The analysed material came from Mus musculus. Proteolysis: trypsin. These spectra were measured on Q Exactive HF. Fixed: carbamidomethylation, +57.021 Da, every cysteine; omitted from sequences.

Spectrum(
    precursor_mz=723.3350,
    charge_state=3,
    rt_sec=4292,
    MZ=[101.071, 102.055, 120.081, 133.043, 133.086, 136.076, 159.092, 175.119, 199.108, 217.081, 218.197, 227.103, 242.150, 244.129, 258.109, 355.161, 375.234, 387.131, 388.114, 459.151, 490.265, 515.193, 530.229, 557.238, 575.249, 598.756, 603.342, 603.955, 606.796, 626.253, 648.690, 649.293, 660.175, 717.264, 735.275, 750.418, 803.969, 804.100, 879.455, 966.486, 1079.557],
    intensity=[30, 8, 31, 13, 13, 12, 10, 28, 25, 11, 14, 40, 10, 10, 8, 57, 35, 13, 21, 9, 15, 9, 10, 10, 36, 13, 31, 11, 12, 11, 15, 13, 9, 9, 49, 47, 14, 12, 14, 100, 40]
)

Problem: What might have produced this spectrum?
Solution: QEM[+15.9949]AVCPEQLSEFLDSLR
Confidence: very strong
Competing matches: none found

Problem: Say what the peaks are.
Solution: a1+ 101.071, immonium E 102.055, immonium F 120.081, immonium C(cam) 133.043, y1+ 175.119, int PE-CO 199.108, int SE 217.081, int PE 227.103, int QL 242.150, b2+ 258.109, int PEQ 355.161, y3+ 375.234, b3-H2O+ 387.131, b3-NH3+ 388.114, b4-NH3+ 459.151, y4+ 490.265, int CPEQ 515.193, b5-H2O+ 557.238, b5+ 575.249, y5+ 603.342, b6-H2O+ 717.264, b6+ 735.275, y6+ 750.418, y7+ 879.455, y8+ 966.486, y9+ 1079.557